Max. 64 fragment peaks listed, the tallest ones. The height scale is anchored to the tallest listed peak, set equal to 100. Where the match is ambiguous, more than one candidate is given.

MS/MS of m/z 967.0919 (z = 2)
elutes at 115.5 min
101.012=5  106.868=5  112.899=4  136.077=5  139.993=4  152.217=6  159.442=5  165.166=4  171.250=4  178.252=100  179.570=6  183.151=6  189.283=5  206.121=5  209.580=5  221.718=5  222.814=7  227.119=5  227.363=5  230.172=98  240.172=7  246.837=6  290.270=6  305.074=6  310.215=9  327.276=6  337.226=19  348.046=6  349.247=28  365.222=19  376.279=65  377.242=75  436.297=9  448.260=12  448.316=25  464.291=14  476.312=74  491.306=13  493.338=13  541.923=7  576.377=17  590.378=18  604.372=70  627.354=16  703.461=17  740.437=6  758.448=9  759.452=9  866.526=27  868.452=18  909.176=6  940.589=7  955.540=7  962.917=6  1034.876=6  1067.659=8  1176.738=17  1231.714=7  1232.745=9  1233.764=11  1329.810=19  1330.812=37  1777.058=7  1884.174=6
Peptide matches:
* (+229.16)-FVQPGPIVYIVDK(+229.16) 99%
Monoisotopic mass: 1932.1490 Da
Cleavages seen: 9 of 12
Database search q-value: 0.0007
Source protein: Carboxyl-terminal protease (Dhaf_4739, B8FYY2)
Position in protein: 256-268
Observed mass: 1932.169 Da
Specificity: one end was not made by the enzyme
Residues whose order the peaks leave open: P4-G5, P6-V8
Peaks accounted for: imm Y at 136.077 | intact tag at 230.172 | PIV internal at 310.215 | a1 at 349.247 | PGPI internal at 365.222 | y1 at 376.279 | b1 at 377.242 | a2 at 448.316 | PGPIV internal at 464.291 | b2 at 476.312 | y2 at 491.306 | a3 at 576.377 | y3 at 590.378 | b3 at 604.372 | PGPIVY internal at 627.354 | y4 at 703.461 | b5-H2O at 740.437 | b5 at 758.448 | y5 at 866.526 | b8 at 1067.659 | y10 at 1329.810

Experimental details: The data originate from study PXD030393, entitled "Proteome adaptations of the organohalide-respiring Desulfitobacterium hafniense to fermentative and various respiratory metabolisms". The biological material was derived from Desulfitobacterium hafniense DCB-2. Conditions of this sample: strain: DCB-2; material: cells; extract: OFF-Gel peptide fraction; fraction: 07. Proteolysis: trypsin. Run on Orbitrap Fusion Lumos, fragmented with HCD.